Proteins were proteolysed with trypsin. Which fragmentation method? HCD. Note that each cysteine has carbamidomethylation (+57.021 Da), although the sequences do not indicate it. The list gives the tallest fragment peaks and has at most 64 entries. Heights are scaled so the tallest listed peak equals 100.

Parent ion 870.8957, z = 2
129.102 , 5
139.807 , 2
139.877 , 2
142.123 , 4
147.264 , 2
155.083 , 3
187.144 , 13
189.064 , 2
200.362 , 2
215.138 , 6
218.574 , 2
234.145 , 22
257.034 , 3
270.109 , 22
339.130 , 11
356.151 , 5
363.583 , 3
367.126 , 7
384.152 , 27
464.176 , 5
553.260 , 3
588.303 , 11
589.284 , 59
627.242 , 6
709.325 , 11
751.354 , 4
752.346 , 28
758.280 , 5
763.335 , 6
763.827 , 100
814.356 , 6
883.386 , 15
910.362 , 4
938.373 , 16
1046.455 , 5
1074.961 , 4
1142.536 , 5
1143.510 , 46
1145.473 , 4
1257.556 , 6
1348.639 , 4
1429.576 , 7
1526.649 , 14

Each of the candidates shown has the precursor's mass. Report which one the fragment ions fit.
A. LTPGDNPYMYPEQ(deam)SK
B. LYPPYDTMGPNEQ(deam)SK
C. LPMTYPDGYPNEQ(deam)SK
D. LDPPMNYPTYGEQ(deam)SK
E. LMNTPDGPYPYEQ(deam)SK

(A)

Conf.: 99%
Peak assignments:
  234.15 y2 +SK
  589.28 y5 +PEQ(deam)
  752.35 y6 +Y
  883.39 y7 +M
  1046.46 y8 +Y
  1143.51 y9 +P
  1257.56 y10 +N
  1429.58 y12 +GD
  1526.65 y13 +P
  763.83 y13 2+
  814.36 y14 2+ +T
  215.14 b2 +LT
  129.10 y1-H2O
  187.14 a2
  155.08 PG internal
  270.11 PGD internal
  384.15 PGDN internal